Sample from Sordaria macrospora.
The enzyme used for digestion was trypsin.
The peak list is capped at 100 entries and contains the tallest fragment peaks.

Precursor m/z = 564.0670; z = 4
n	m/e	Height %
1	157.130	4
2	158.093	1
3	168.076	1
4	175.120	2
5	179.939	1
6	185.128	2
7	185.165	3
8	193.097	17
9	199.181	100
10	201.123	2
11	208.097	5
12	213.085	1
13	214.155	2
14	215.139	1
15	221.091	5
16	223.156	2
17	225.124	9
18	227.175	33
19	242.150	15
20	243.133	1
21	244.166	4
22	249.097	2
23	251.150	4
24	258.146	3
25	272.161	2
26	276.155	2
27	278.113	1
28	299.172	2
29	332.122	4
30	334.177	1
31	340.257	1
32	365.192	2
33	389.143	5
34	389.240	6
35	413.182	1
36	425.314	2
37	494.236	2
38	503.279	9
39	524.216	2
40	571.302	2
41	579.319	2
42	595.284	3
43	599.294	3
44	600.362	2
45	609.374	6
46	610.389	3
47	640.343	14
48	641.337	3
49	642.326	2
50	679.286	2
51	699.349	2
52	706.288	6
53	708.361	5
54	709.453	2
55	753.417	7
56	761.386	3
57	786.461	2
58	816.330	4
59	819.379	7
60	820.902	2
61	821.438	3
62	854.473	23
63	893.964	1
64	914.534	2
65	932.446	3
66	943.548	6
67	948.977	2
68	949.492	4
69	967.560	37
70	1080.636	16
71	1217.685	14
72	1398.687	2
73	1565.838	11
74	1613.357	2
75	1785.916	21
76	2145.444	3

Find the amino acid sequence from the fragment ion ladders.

For the precursor at m/z 564.0670 in charge state 4+, the neutral mass is 2252.239 Da.

y series read C-terminus first; origin at water plus a proton (19.018):
y2 276.155: +257.137 = a gap (could be E + K, or R + T, in either order)
y3 389.240: +113.085 = L/I
y4 503.279: +114.039 = N
y5 640.343: +137.064 = H
y6 753.417: +113.074 = L/I
y7 854.473: +101.056 = T
y8 967.560: +113.087 = L/I
y9 1080.636: +113.076 = L/I
y10 1217.685: +137.049 = H
y? 1565.838: +348.153 = unidentified residues
y? 1785.916: +220.078 = a gap (could be G + Y, in either order)
From the last y ion to the intact peptide (MH+): 467.33 = unidentified residues

Stepping through the b ions from the N-terminus, beginning from a proton (1.007):
b2 227.175: +226.168 = a mass that would fit L/I + L/I
b3 340.257: +113.082 = L/I

Given the precursor mass, the b ion at 340.257 and the y ion at 1785.916 break bonds that are 128.08 apart: Q

These singly charged ions give only part of the sequence: [gap 226.168]LQ[gap 220.078][gap 348.153]HLLTLHNL[gap 257.137]. I and L are not distinguished.

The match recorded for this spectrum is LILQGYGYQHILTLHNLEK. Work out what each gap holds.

Gap 226.168 -> LI (226.168)
Gap 220.078 -> GY (220.085)
Gap 348.153 -> GYQ (348.143)
Gap 257.137 -> EK (257.138)
The whole peptide comes to 2252.232 Da, against 2252.239 measured.

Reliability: 99%
Interpreted peaks: int(GY-CO) 193.10; a2 199.18; int(LQ-CO) 214.16; int(LT) 215.14; int(GY) 221.09; int(HI-CO) 223.16; int(LE-H2O) 225.12; b2 227.18; int(LQ) 242.15; int(LE) 243.13; int(HI) 251.15; y2-H2O 258.15; y2 276.16; int(GYG) 278.11; int(LQG) 299.17; b3 340.26; int(LHN) 365.19; y3 389.24; int(HNLE) 494.24; y4 503.28; y5 640.34; y6 753.42; y7 854.47; y16-NH3^2+ 948.98; y8 967.56; y9 1080.64; y10 1217.69; y13 1565.84; y15 1785.92